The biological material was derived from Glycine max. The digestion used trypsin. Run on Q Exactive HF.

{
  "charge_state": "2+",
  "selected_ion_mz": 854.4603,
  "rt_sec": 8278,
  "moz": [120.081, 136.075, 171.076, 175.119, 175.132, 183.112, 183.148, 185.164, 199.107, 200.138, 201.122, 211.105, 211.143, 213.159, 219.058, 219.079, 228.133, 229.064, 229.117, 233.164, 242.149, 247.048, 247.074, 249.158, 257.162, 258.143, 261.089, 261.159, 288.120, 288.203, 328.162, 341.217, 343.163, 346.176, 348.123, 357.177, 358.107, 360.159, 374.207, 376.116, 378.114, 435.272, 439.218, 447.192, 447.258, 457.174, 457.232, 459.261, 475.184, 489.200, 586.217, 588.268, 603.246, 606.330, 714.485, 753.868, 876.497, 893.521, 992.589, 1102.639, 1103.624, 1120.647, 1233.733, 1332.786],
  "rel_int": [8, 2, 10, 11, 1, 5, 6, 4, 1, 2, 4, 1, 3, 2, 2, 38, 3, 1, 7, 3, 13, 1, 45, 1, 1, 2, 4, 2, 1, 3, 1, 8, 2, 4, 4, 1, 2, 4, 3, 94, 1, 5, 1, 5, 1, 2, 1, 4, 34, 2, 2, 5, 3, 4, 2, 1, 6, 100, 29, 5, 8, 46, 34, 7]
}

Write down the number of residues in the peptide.
Residue count: 14.

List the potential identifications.
DMEVIQVPTFLFIR - 99%

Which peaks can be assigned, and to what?
imm. F = 120.081, y1 = 175.119, int. VI-CO = 185.164, int. PT = 199.107, int. QV-CO = 200.138, int. EV-CO = 201.122, int. EV-H2O = 211.105, int. VI = 213.159, a2 = 219.079, int. QV = 228.133, b2-H2O = 229.064, int. EV = 229.117, int. FL-CO = 233.164, int. IQ = 242.149, b2 = 247.074, int. ME = 261.089, int. FL = 261.159, y2 = 288.203, int. PTF-H2O = 328.162, int. VIQ = 341.217, int. PTF = 346.176, a3 = 348.123, b3-H2O = 358.107, int. MEV = 360.159, b3 = 376.116, y3 = 435.272, a4 = 447.192, b4-H2O = 457.174, int. PTFL = 459.261, b4 = 475.184, b5 = 588.268, int. PTFLF = 606.330, y7-NH3 = 876.497, y7 = 893.521, y8 = 992.589, y9-H2O = 1102.639, y9-NH3 = 1103.624, y9 = 1120.647, y10 = 1233.733

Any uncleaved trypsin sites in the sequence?
Zero.

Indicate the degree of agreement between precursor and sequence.
m/z calculated: 854.4606. Resulting error: -0.3 ppm.

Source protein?
Thioredoxin domain-containing protein (LOC100814030, A0A0R4J537), residues 249 to 262; number of other genes with the same peptide: 1.

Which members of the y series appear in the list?
y1, y2, y3, y7, y8, y9 and y10.